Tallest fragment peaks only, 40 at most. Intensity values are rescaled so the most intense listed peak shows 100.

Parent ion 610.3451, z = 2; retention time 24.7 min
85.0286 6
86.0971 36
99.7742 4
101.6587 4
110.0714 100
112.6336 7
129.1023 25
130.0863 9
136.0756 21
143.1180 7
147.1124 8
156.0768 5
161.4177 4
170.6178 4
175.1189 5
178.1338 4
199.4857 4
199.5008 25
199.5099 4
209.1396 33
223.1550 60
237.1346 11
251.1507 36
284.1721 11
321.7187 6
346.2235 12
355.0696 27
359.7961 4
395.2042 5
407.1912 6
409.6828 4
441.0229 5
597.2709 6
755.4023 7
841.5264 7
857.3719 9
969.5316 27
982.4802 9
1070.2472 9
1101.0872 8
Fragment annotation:
* 147.11 = y1+ +K
* 284.17 = y2+ +H
* 755.40 = y6+
* 969.53 = y8+ +IT
* 251.15 = b2+ +HI
* 129.10 = y1-H2O+
* 130.09 = y1-NH3+
* 395.20 = y3-H2O+
* 346.22 = b3-H2O+
* 223.16 = a2+
* 86.10 = imm. L/I
* 110.07 = imm. H
Interpretation: HIITTQIEHK
ID confidence: 0.90
Other possibilities: -
PTMs: none; Elemental formula: C54H90N16O16; Theoretical neutral mass: 1218.6721 Da; Precursor mass error: +2.9 ppm; Share of listed intensity explained: 57%; Cleavages seen: 4 of 9; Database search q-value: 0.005; Species: Schistosoma mansoni; Residues whose order the peaks leave open: H1-I2, I3-T4, T5-E8

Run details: The sample derives from Schistosoma mansoni. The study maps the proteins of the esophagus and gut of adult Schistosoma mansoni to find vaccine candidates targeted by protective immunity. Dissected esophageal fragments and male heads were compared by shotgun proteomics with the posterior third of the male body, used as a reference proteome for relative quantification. Conditions of this sample: material: esophageal fragment; time: adult, 45 days after mouse infection. The enzyme used for digestion was trypsin.